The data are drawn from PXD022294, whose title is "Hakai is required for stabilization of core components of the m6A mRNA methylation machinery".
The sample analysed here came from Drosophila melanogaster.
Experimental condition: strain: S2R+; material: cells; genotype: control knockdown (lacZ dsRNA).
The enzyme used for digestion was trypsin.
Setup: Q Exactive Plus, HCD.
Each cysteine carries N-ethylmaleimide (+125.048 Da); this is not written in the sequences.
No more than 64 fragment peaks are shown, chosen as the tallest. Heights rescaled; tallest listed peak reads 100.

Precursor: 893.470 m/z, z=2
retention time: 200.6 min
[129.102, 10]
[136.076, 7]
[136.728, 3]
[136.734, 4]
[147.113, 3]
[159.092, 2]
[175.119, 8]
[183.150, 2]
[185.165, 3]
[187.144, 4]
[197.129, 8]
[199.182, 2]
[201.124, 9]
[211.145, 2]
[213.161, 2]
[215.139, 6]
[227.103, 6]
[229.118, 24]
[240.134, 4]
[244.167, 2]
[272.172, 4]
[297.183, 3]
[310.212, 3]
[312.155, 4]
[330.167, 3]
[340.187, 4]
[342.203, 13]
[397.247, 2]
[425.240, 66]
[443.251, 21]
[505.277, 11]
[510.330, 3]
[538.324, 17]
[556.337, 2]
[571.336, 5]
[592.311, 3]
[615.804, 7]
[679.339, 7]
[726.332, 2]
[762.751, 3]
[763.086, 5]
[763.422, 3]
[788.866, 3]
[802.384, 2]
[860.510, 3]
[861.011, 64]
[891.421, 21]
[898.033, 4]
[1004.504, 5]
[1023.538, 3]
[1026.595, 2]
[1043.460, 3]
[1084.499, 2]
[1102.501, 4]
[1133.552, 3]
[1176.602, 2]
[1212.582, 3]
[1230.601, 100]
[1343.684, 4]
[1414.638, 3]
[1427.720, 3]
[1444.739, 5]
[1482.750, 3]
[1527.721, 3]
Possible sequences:
* DLITIPELPDSSPNFK, 99%
Calculated monoisotopic mass: 1784.9196 Da; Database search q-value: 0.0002; Protein: Huntingtin interacting protein 1 (Hip1, Q8MQJ8); Protein's organism: Drosophila melanogaster; Stretches of unproven order: D1-L2, P9-D10, P13-F15
Peak annotations: 129.102 -> y1-18; 147.113 -> y1; 183.150 -> IP-28 internal; 187.144 -> IT-28 internal; 197.129 -> IT-18 internal; 201.124 -> a2; 211.145 -> IP internal; 215.139 -> IT internal; 227.103 -> PE internal; 229.118 -> b2; 340.187 -> IPE internal; 342.203 -> b3; 425.240 -> b4-18; 443.251 -> b4; 505.277 -> y4; 538.324 -> b5-18; 556.337 -> b5; 592.311 -> y5; 615.804 -> y11^2+; 679.339 -> y6; 891.421 -> y8; 1004.504 -> y9; 1133.552 -> y10; 1212.582 -> y11-18; 1230.601 -> y11; 1343.684 -> y12; 1444.739 -> y13